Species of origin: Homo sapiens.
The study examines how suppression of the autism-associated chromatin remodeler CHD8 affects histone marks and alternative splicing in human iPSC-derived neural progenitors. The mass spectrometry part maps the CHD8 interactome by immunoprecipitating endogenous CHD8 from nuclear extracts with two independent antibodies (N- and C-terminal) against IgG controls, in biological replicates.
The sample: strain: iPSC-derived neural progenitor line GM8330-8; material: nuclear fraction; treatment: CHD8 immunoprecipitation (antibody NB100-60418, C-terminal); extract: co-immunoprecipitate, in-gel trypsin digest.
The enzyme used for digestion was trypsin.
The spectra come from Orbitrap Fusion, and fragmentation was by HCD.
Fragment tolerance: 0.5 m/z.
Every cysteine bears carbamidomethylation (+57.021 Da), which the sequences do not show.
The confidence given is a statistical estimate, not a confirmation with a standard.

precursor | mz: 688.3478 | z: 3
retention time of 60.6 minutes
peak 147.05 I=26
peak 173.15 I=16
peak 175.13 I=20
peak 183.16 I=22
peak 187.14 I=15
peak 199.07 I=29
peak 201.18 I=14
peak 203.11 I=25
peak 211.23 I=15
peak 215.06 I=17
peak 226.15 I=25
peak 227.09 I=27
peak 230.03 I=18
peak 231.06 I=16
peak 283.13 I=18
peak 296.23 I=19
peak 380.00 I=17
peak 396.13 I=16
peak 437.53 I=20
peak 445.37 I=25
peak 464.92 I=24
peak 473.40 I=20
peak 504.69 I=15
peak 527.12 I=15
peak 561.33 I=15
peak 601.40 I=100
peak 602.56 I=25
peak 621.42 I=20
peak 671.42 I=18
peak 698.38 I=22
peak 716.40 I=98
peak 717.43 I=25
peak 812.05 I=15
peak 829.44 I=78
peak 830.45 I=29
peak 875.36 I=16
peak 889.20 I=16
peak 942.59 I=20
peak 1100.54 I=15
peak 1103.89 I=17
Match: MVSM[Oxidation]PQTTAGTILDGVNVGR (likely); or M[Oxidation]VSMPQTTAGTILDGVNVGR (unlikely)
From protein: Supervillin (SVIL, O95425)
Peak annotations under the best match:
peak 147.05 I=26 (?)
peak 173.15 I=16 (?)
peak 175.13 I=20 (y1)
peak 183.16 I=22 (?)
peak 187.14 I=15 (?)
peak 199.07 I=29 (?)
peak 201.18 I=14 (?)
peak 203.11 I=25 (a2)
peak 211.23 I=15 (?)
peak 215.06 I=17 (?)
peak 226.15 I=25 (?)
peak 227.09 I=27 (?)
peak 230.03 I=18 (?)
peak 231.06 I=16 (?)
peak 283.13 I=18 (?)
peak 296.23 I=19 (?)
peak 380.00 I=17 (?)
peak 396.13 I=16 (?)
peak 437.53 I=20 (?)
peak 445.37 I=25 (y4)
peak 464.92 I=24 (?)
peak 473.40 I=20 (?)
peak 504.69 I=15 (?)
peak 527.12 I=15 (?)
peak 561.33 I=15 (b11++)
peak 601.40 I=100 (y6)
peak 602.56 I=25 (y6 M+1)
peak 621.42 I=20 (?)
peak 671.42 I=18 (?)
peak 698.38 I=22 (y7-H2O)
peak 716.40 I=98 (y7)
peak 717.43 I=25 (y7 M+1)
peak 812.05 I=15 (?)
peak 829.44 I=78 (y8)
peak 830.45 I=29 (y8 M+1)
peak 875.36 I=16 (b8-NH3)
peak 889.20 I=16 (?)
peak 942.59 I=20 (y9)
peak 1100.54 I=15 (y11)
peak 1103.89 I=17 (?)